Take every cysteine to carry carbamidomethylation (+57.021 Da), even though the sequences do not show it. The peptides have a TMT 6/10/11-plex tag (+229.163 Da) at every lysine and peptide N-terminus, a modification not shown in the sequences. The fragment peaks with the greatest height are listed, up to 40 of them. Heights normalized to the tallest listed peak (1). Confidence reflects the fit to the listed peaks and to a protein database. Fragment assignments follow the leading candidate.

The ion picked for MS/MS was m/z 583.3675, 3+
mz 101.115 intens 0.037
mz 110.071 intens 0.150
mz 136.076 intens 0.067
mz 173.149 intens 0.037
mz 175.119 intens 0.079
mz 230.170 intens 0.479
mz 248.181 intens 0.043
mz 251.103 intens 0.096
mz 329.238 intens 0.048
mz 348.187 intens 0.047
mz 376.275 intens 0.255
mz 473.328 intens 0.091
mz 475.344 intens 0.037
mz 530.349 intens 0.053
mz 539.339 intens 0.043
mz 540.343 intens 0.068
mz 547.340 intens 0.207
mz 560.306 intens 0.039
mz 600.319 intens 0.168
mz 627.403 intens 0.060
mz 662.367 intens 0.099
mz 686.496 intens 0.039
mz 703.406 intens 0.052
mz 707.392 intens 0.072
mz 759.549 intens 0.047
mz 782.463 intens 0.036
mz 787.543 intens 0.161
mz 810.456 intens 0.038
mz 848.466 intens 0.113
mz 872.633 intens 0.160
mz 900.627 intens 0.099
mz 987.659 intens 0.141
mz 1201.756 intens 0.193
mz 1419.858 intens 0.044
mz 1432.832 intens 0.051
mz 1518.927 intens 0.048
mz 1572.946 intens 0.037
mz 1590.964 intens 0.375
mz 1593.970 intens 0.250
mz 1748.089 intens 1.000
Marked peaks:
- y(1), 376.275
- y(3), 547.340
- y(4), 662.367
- y(6), 848.466
- y(9), 1419.858
- b(1), 329.238
- b(2), 686.496
- b(3), 787.543
- b(4), 900.627
- b(5), 987.659
- b(7), 1201.756
- a(3), 759.549
- a(4), 872.633
- prec, 1748.089
- tag ion, 230.170
Top hit: VKTISVDGNK
Estimated confidence: 99%
Theoretical neutral mass: 1747.0812 Da | Precursor mass error: -0.3 ppm | Explained intensity: 60% | Cleavages seen: 8 of 9 | From protein: Ras-related protein Rab-18 (RAB18, Q9NP72) | Residues: 47-56 | Order not fixed by the main ion series: G8-N9

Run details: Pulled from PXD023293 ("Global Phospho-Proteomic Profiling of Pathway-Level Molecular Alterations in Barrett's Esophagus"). Derived from Homo sapiens. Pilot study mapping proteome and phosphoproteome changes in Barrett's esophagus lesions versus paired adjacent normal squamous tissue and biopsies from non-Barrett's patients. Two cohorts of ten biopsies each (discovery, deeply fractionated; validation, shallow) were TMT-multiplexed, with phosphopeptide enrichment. Experimental condition: material: esophageal biopsy; multiplexed: Barrett's esophagus, paired adjacent normal and non-Barrett's control biopsies. The peptides come from proteins digested with trypsin. Data were collected on Q Exactive HF-X. Fragment peaks have been charge-reduced to 1+ wherever their charge could be determined.